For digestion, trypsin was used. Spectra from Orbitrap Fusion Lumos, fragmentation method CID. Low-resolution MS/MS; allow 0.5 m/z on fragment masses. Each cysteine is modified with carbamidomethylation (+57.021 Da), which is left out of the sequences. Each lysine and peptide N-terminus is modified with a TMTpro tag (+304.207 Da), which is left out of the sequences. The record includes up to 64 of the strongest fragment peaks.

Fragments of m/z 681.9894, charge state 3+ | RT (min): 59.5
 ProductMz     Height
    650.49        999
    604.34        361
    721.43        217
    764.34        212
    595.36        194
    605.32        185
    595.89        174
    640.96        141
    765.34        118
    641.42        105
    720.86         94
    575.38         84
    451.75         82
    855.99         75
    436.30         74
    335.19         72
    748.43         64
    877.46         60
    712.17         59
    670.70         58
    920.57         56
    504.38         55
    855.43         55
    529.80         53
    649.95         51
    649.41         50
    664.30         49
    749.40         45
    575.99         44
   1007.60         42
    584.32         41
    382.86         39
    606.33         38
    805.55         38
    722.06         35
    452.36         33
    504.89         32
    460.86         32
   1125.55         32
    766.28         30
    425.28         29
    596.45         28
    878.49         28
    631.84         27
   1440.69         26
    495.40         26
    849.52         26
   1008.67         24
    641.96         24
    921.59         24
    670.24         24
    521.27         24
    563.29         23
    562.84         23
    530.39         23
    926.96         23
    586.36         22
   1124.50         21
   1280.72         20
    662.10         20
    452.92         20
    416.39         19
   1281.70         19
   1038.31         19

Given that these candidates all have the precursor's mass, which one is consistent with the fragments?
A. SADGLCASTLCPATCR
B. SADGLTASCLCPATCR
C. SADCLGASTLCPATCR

Chosen: B (SADGLTASCLCPATCR).

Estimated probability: 99%
Annotation:
335.19,y2
436.30,y3
604.34,y5
764.34,y6
382.86,y6²⁺
877.46,y7
1124.50,y9
562.84,y9²⁺
748.43,b5
849.52,b6
920.57,b7
1007.60,b8
504.38,b8²⁺
584.32,b9²⁺
1280.72,b10
640.96,b10²⁺
1440.69,b11
720.86,b11²⁺
855.43,b14²⁺
586.36,y5-H2O
575.38,b9-H2O²⁺
631.84,b10-H2O²⁺
605.32,y5 isotope
765.34,y6 isotope
878.49,y7 isotope
921.59,b7 isotope
1008.67,b8 isotope
1281.70,b10 isotope